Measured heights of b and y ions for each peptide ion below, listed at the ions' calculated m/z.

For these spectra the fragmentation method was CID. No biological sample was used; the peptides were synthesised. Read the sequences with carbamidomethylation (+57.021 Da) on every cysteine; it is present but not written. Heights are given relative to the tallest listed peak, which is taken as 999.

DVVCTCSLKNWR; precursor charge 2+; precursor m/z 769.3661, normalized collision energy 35
215.103  20 b2
314.171  200 b3
361.198  170 y2
402.230  40 y6++
474.202  100 b4
475.241  410 y3
532.769  70 y8++
575.249  50 b5
603.336  440 y4
612.784  739 y9++
662.318  999 y10++
682.310  50 b11++
716.420  190 y5
735.280  160 b6
803.452  999 y6
822.312  20 b7
935.396  90 b8
963.483  400 y7
1063.491  30 b9
1064.531  380 y8
1177.534  100 b10
1224.561  390 y9
1323.630  60 y10
1363.613  30 b11

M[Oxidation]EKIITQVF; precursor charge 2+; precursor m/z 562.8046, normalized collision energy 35
166.086  60 y1
265.155  90 y2
277.085  20 b2
393.213  40 y3
405.180  140 b3
424.766  20 y7++
430.731  310 b7++
480.265  999 b8++
489.287  70 y8++
494.261  110 y4
518.264  60 b4
607.345  30 y5
631.348  100 b5
720.429  70 y6
732.396  40 b6
848.524  10 y7
860.455  180 b7
959.523  140 b8

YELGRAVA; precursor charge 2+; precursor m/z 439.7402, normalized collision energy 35
293.113  669 b2
293.687  90 y6++
345.682  20 b6++
395.216  579 b7++
406.197  90 b3
416.262  30 y4
473.283  250 y5
586.367  999 y6
619.320  30 b5
690.357  40 b6
715.410  40 y7
789.425  40 b7

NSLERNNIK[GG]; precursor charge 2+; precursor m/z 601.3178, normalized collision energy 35
202.082  30 b2
261.156  759 y1
315.166  80 b3
374.240  170 y2
414.702  10 b7++
444.209  60 b4
471.244  20 b8++
488.283  80 y3
500.780  200 y7++
544.296  659 y8++
714.353  70 b6
758.427  140 y5
828.396  170 b7
887.469  210 y6
941.480  999 b8
1000.553  80 y7

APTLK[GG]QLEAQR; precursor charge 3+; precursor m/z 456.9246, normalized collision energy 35
169.097  100 b2
175.119  50 y1
187.611  30 y3++
252.132  40 y4++
270.145  50 b3
303.178  110 y2
308.674  190 y5++
313.187  90 b5++
372.704  160 y6++
374.215  679 y3
377.216  140 b6++
383.229  140 b4
433.758  999 b7++
493.773  260 y7++
498.280  190 b8++
503.257  959 y4
533.798  60 b9++
550.315  110 y8++
597.828  30 b10++
600.838  609 y9++
616.341  380 y5
625.367  150 b5
649.365  130 y10++
744.400  60 y6
753.425  120 b6
866.509  30 b7

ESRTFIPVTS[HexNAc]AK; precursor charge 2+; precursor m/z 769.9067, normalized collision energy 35
373.183  60 b3
416.222  20 b7++
459.761  10 y7++
465.756  30 b8++
474.231  20 b4
508.261  30 y3
516.280  40 b9++
609.309  80 y4
621.299  60 b5
661.335  40 b10++
696.854  10 b11++
705.385  879 y11++
708.377  20 y5
734.383  999 b6
805.430  380 y6
831.436  10 b7
918.514  20 y7
930.504  260 b8
1031.552  170 b9
1065.583  10 y8
1166.630  40 y9
1321.663  30 b10
1322.731  20 y10
1392.701  60 b11

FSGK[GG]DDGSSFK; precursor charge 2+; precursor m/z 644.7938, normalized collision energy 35
235.108  40 b2
294.181  90 y2
381.213  110 y3
468.245  60 y4
499.233  280 y8++
525.267  529 y5
527.744  999 y9++
534.267  300 b4
571.741  619 b10++
640.294  30 y6
755.321  709 y7
764.321  270 b6
821.342  40 b7
908.374  110 b8
995.406  80 b9
997.458  90 y8
1054.480  290 y9
1141.512  60 y10
1142.475  130 b10